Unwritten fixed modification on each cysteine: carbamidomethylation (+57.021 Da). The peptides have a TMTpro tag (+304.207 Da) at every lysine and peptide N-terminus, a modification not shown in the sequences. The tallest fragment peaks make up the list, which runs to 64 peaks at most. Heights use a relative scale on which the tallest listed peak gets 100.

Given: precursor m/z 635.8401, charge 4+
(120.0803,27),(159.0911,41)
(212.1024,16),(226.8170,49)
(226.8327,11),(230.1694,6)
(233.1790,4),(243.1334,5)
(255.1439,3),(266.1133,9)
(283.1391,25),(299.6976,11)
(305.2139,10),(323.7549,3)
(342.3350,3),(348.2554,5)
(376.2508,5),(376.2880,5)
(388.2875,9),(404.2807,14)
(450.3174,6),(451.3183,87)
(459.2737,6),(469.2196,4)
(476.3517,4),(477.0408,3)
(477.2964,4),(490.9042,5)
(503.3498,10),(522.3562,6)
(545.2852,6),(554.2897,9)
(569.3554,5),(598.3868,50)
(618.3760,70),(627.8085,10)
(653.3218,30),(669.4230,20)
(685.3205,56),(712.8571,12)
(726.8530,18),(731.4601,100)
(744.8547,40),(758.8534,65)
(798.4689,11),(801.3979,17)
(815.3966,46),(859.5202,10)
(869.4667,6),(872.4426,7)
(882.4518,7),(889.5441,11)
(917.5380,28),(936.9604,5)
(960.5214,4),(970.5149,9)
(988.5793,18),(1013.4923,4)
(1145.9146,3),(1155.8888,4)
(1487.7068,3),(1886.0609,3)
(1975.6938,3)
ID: ATYTQTHM(+15.99)DFIIEAFK (firm)
Modified residues: oxidation on M8
Calculated monoisotopic mass: 2539.3278 Da
Mass error: +1.4 ppm
Share of listed intensity explained: 41%
Bonds covered: 13 of 15
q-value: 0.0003
Observed mass: 2539.331 Da
Order not fixed by the main ion series: Y3-Q5
Peak annotations:
- 120.0803: immonium F
- 299.6976: y2++
- 305.2139: intact tag
- 348.2554: a1
- 376.2508: b1
- 451.3183: y1
- 477.2964: b2
- 545.2852: b7-H2O++
- 554.2897: b7++
- 598.3868: y2
- 627.8085: b8++
- 669.4230: y3
- 685.3205: b9++
- 758.8534: b10++
- 798.4689: y4
- 815.3966: b11++
- 869.4667: b5
- 970.5149: b6

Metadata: Proteolysis was carried out with trypsin. Data were collected on Orbitrap Fusion Lumos.